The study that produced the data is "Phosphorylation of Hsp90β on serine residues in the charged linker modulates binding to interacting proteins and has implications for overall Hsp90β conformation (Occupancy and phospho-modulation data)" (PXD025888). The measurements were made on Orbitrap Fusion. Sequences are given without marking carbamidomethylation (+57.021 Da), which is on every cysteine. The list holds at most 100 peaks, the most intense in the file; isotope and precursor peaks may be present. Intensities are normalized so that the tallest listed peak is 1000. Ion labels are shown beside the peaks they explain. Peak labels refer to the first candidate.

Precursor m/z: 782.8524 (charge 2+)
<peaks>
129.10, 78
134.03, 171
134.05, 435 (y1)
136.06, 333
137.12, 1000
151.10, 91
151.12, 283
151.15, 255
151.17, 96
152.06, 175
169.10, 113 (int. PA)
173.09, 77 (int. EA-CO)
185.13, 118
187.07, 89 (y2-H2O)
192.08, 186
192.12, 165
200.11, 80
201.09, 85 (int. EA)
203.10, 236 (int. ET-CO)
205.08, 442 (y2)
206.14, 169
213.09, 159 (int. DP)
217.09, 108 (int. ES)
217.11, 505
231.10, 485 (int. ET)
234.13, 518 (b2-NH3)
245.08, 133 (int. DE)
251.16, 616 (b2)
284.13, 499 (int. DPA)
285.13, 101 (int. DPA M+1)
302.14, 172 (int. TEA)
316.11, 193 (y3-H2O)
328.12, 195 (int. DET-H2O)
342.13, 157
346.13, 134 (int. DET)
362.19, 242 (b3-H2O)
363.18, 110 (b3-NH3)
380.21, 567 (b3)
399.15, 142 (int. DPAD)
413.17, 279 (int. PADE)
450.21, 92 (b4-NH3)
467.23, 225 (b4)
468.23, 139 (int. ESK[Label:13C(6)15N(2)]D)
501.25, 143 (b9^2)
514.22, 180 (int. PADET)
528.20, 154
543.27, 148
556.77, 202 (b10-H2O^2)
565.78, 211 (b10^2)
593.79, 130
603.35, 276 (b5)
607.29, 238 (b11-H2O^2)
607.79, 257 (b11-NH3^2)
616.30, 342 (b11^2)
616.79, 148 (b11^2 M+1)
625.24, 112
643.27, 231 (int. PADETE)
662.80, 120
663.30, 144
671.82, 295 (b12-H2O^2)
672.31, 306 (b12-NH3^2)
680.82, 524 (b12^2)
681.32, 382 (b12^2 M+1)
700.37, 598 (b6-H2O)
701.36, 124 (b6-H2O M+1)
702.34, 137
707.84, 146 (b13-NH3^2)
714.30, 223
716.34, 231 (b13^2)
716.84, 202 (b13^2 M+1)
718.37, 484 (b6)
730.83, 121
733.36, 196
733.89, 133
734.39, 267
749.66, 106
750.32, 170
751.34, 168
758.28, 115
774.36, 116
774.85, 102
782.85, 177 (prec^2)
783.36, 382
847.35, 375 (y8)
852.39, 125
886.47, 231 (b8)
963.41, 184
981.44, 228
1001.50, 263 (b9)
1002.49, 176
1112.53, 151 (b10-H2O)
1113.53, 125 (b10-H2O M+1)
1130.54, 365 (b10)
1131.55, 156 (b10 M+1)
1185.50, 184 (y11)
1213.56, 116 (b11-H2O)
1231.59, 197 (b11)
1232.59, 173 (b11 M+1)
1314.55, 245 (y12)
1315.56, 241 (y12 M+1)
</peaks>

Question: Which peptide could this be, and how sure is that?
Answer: NK[Label:13C(6)15N(2)]ESK[Label:13C(6)15N(2)]DPADETEAD (99%)

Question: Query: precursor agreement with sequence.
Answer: The calculated m/z comes out at 782.8508, for an error of +2.0 ppm.

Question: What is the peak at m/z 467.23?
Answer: The ion at m/z 467.23 is b4, corresponding to the first 4 residues (NKES), charge 1+.